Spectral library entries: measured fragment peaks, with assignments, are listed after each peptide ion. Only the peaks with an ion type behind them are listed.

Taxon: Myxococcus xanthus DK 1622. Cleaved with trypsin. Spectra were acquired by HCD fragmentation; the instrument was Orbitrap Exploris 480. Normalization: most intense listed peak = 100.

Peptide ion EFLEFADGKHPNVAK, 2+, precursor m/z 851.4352
- 259.108; 19.5% = b2-H2O
- 277.118; 80.3% = b2
- 311.169; 10.5% = PNV internal
- 317.217; 9.3% = y3
- 372.191; 33.9% = b3-H2O
- 382.206; 7.7% = PNVA internal
- 390.201; 39.8% = b3
- 431.260; 8.2% = y4
- 491.246; 9.2% = a4
- 501.233; 18.9% = b4-H2O
- 519.247; 35.6% = b4
- 528.314; 100.0% = y5
- 592.316; 23.1% = y11++
- 647.821; 5.6% = y12-H2O++
- 648.319; 14.0% = y12-NH3++
- 656.836; 20.2% = y12++
- 665.374; 43.4% = y6
- 684.330; 5.5% = b12-H2O++
- 693.329; 12.0% = b12++
- 704.377; 5.9% = y13-H2O++
- 713.377; 34.1% = y13++
- 737.346; 8.5% = b6
- 742.875; 12.2% = b13++
- 778.375; 17.9% = b14++
- 786.908; 7.3% = y14++
- 793.461; 5.1% = y7
- 842.427; 64.9% = p-H2O++
- 842.928; 93.9% = p-NH3++
- 965.516; 39.7% = y9
- 1018.534; 6.1% = y10-H2O
- 1019.516; 7.7% = y10-NH3
- 1036.553; 59.7% = y10
- 1156.539; 44.3% = b10-H2O
- 1166.580; 9.9% = y11-NH3
- 1183.617; 62.7% = y11
- 1294.642; 6.2% = y12-H2O
- 1312.659; 35.0% = y12
- 1425.752; 15.7% = y13
- 1484.699; 9.7% = b13
ID confidence: 0.99

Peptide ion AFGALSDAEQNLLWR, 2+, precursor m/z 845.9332
- 276.134; 48.0% = b3
- 319.176; 13.9% = a4
- 329.183; 6.1% = GALS internal
- 347.173; 29.5% = b4
- 361.198; 18.2% = y2
- 474.284; 19.4% = y3
- 587.374; 5.8% = y4
- 701.412; 10.8% = y5
- 829.470; 17.0% = y6
- 958.522; 21.2% = y7
- 1029.543; 35.7% = y8
- 1144.579; 42.4% = y9
- 1231.609; 100.0% = y10
- 1344.684; 44.9% = y11
- 1472.756; 15.2% = y13
ID confidence: 0.99

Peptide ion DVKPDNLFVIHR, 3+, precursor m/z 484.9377
- 262.670; 13.8% = y4++
- 295.152; 6.9% = y2-NH3
- 312.178; 34.4% = y2
- 327.128; 12.6% = PDN internal
- 335.165; 5.7% = b6++
- 336.203; 13.7% = y5++
- 413.573; 6.5% = y10+++
- 425.262; 83.1% = y3
- 440.217; 7.4% = PDNL internal
- 455.224; 8.5% = KPDN internal
- 524.331; 100.0% = y4
- 547.297; 6.9% = y9-NH3++
- 555.276; 7.3% = b5
- 555.806; 30.8% = y9++
- 619.853; 15.7% = y10++
- 652.289; 13.2% = b6-NH3
- 669.320; 54.4% = b6
- 671.399; 70.5% = y5
- 765.385; 9.2% = b7-NH3
- 782.403; 44.0% = b7
ID confidence: 0.99